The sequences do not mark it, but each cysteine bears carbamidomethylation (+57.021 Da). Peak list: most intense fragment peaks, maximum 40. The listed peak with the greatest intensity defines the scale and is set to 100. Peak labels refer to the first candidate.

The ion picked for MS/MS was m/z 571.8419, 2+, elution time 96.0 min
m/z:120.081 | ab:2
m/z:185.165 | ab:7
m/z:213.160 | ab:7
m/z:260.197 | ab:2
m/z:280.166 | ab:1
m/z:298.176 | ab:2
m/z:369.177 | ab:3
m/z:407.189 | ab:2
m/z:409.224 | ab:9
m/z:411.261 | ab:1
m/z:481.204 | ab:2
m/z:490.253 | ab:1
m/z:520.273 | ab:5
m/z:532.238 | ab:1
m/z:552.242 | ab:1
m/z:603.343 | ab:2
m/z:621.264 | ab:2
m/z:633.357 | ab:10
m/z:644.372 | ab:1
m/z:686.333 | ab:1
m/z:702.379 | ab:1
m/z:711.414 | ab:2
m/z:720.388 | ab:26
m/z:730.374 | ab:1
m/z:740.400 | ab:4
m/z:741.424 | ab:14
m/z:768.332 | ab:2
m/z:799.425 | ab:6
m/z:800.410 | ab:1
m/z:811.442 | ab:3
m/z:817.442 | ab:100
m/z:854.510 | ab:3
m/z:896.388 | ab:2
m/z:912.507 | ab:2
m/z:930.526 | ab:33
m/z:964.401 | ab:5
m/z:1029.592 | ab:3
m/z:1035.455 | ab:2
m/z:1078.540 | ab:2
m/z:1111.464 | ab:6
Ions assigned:
| m/z | ion |
|---|---|
| 260.20 | y2 |
| 490.25 | y4 |
| 817.44 | y8 |
| 409.22 | y8(2+) |
| 930.53 | y9 |
| 1029.59 | y10 |
| 213.16 | b2 |
| 799.43 | y8-H2O |
| 800.41 | y8-NH3 |
| 912.51 | y9-H2O |
| 185.17 | a2 |
Suggested sequence: LVIAKAGDN[Deamidated]IK (prob. 0.60)
Measured neutral mass: 1141.669 Da

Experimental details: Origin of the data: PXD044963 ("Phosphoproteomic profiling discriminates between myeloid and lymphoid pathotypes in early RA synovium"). The sample comes from Homo sapiens. Recorded for this sample: material: synovial tissue biopsy; clinical group: rheumatoid arthritis, myeloid pathotype; treatment: none (treatment-naive); extract: total proteome. Protease for the digest: trypsin. MS/MS acquired on Q Exactive.